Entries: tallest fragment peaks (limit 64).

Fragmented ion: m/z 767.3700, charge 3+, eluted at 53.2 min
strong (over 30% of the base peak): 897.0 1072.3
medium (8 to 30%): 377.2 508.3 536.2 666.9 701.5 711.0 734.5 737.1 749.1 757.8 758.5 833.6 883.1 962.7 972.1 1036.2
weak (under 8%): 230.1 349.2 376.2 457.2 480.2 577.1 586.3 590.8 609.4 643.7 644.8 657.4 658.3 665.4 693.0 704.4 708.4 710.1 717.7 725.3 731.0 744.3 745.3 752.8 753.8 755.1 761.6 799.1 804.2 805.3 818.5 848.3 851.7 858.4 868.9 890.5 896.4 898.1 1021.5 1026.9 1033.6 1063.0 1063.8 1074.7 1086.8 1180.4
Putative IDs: {"[+229.1629]-FMPVEGMVFC[+57.0215]SVEC[+57.0215]K[+229.1629] plus a sodium ion in place of a proton (+21.982 Da), site not determined": 0.90}
Protein match: Testin (TES, Q9UGI8); Protein's organism: Homo sapiens; Precursor neutral mass: 2299.088 Da
Ion assignments:
ion	m/z
y1	376.2
y2	536.2
y6	1033.6
y7	1180.4
y7++	590.8
y10++	734.5
y13++	897.0
y14++	962.7
b1	377.2
b2	508.3
b4	704.4
b5	833.6
b6	890.5
b7	1021.5
b11++	757.8
b13++	883.1
b11-H2O++	749.1
a1	349.2
a2	480.2
p-H2O+++	761.6

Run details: Organism: Homo sapiens. The sample: material: cell line lysate. The sample was digested using trypsin. MS/MS on Orbitrap Fusion, fragmentation by CID. Expect fragment mass errors of up to 0.5 m/z.